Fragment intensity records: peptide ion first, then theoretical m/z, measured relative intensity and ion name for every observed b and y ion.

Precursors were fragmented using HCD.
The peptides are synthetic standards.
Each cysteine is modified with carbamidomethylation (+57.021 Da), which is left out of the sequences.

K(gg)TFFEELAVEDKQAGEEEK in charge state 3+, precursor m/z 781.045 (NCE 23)
999.471|100 y17++
925.936|39 y16++
1049.994|29 y18++
344.193|26 b2
852.402|16 y15++
1033.480|15 y9
459.730|13 y8++
491.261|12 b3
276.155|10 y2
896.415|10 b6
1080.536|10 b8
1162.522|10 y10
790.358|9 y7
517.243|8 y9++
662.299|8 y6
723.360|8 y13++
787.881|8 y14++
1098.011|8 b18++
591.262|7 y5
631.299|7 y11++
666.818|7 y12++
767.372|7 b5
581.765|6 y10++
638.330|6 b4
1261.591|6 y11
147.113|5 y1
405.198|5 y3
540.772|5 b8++
918.453|5 y8
968.968|5 b16++
1179.604|5 b9
505.253|4 b7++
840.417|4 b13++
1009.499|4 b7
1332.628|4 y12
590.306|3 b9++
1308.647|3 b10
1423.674|3 b11
875.936|2 b14++
904.447|2 b15++

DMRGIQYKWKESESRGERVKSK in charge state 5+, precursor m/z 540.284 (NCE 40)
696.365|100 y12++
147.113|63 y1
701.340|52 b6
760.413|47 y13++
632.312|45 b15+++
573.281|44 b5
853.453|32 y14++
631.844|25 y11++
460.197|20 b4
569.304|19 y14+++
507.278|18 y13+++
523.807|18 y9++
234.145|17 y2
864.403|17 b7
349.540|13 y9+++
588.328|13 y10++
992.498|12 b8
718.361|8 b11++
403.176|7 b3
589.792|7 b9++
421.565|6 y11+++
287.144|5 b5++

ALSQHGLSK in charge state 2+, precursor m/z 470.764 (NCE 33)
756.400|100 y7
147.113|55 y1
541.309|52 y5
185.128|33 b2
378.704|31 y7++
404.250|31 y4
234.145|23 y2
435.246|16 y8++
669.368|9 y6
272.160|6 b3
347.229|6 y3
594.299|6 b6
707.383|6 b7
869.484|6 y8

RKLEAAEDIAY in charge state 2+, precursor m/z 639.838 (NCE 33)
457.241|100 b8++
913.474|93 b8
182.081|32 y1
253.118|21 y2
1026.558|14 b9
598.367|12 b5
669.404|11 b6
798.447|10 b7
527.330|9 b4
399.727|8 b7++
513.783|8 b9++
1097.595|8 b10
335.206|6 b6++
398.287|3 b3
299.687|2 b5++
549.301|2 b10++
285.203|1 b2

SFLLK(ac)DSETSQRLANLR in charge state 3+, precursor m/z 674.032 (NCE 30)
780.410|100 y13++
836.952|78 y14++
695.358|68 y12++
893.495|46 y15++
235.108|42 b2
637.844|33 y11++
348.192|27 b3
529.807|7 y9++
461.276|4 b4
594.328|4 y10++
175.119|3 y1
479.283|2 y8++
586.367|2 y5
631.381|2 b5
402.246|1 y3
473.283|1 y4

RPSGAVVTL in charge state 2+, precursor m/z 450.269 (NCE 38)
568.320|100 b6
233.150|47 y2
667.389|47 b7
469.252|37 b5
132.102|31 y1
768.436|9 b8
398.215|3 b4
384.722|2 b8++
254.161|1 b2

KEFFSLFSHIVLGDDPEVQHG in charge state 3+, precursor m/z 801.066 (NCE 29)
562.282|100 b9++
666.321|97 y6
618.824|75 b10++
668.358|59 b11++
213.098|54 y2
953.396|51 y9
1066.480|40 y10
1165.548|35 y11
1236.641|30 b10
986.498|23 b8
868.438|20 b15++
1123.557|20 b9
341.157|19 y3
724.900|18 b12++
981.486|16 b17++
752.398|14 b6
1072.526|14 y19++
781.348|13 y7
1137.047|12 y20++
258.145|10 b2
440.225|10 y4
1278.632|9 y12
405.213|8 b3
810.925|8 b14++
825.400|8 y15++
899.466|6 b7
925.458|6 y17++
320.160|5 b5++
708.349|5 y13++
753.411|5 b13++
1031.020|5 b18++

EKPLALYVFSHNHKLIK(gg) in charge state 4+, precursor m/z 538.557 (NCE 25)
619.344|100 y9++
668.878|95 y10++
750.410|93 y11++
539.319|45 b5
632.028|31 y15+++
538.303|30 y12+++
652.403|22 b6
500.609|20 y11+++
545.809|17 y8++
446.254|15 y10+++
815.466|14 b7
806.952|11 y12++
842.470|10 y13++
413.232|7 y9+++
408.237|6 b7++
502.293|4 y7++
899.012|4 y14++
326.705|3 b6++
468.282|3 b4
261.156|2 y1
457.771|2 b8++
258.145|1 b2

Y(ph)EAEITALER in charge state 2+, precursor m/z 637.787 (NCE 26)
589.330|100 y5
902.494|89 y8
373.080|83 b2
702.414|72 y6
831.457|52 y7
573.159|34 b4
444.117|29 b3
488.283|26 y4
417.246|17 y3
304.162|14 y2
686.243|11 b5
175.119|8 y1
1031.537|4 y9
787.291|3 b6
858.328|3 b7
971.412|2 b8

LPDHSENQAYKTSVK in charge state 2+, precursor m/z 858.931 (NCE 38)
434.261|100 y4
333.213|83 y3
147.113|73 y1
992.443|64 b9
1254.632|54 y11
246.181|51 y2
562.356|51 y5
1155.506|45 b10
796.456|43 y7
696.349|42 y12++
725.419|39 y6
921.406|36 b8
1038.558|31 y9
802.389|19 y14++
211.144|14 b2
463.230|14 b4
550.262|14 b5
679.305|11 b6
496.725|10 b9++

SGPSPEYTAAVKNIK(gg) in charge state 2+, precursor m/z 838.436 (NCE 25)
674.367|100 y11++
1347.727|94 y11
766.409|90 y13++
261.156|71 y1
958.568|57 y8
616.378|55 y4
1415.717|40 b14
857.520|38 y7
329.146|33 b4
1121.631|30 y9
786.483|29 y6
794.920|23 y14++
1060.495|23 b11
488.283|21 y3
718.304|21 b7
715.446|18 y5
374.240|17 y2
555.241|14 b6
1302.632|14 b13
890.389|12 b9
961.426|11 b10
1250.674|11 y10
242.114|10 b3
708.362|9 b14++

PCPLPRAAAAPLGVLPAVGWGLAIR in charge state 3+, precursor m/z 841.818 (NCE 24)
1039.605|100 y10
686.382|75 b14++
742.924|60 b15++
520.306|40 y10++
636.848|33 b13++
258.091|21 b2
1133.681|19 y23++
772.446|17 y7
576.848|12 y11++
1005.530|11 b10
1484.841|11 b15
1152.689|9 y11
608.337|8 b12++
1371.757|8 b14
871.515|7 y8
715.425|5 y6
826.969|5 b17++
876.503|5 b18++
503.269|4 b10++
529.346|4 y5
759.961|4 y15++
942.552|4 y9
1272.688|4 b13
1308.779|4 y13
551.795|3 b11++
791.450|3 b16++
1215.667|3 b12
175.119|2 y1
359.240|2 y3
468.228|2 b4
905.014|2 b19++
934.493|2 b9
1028.613|1 y21++
1251.757|1 y12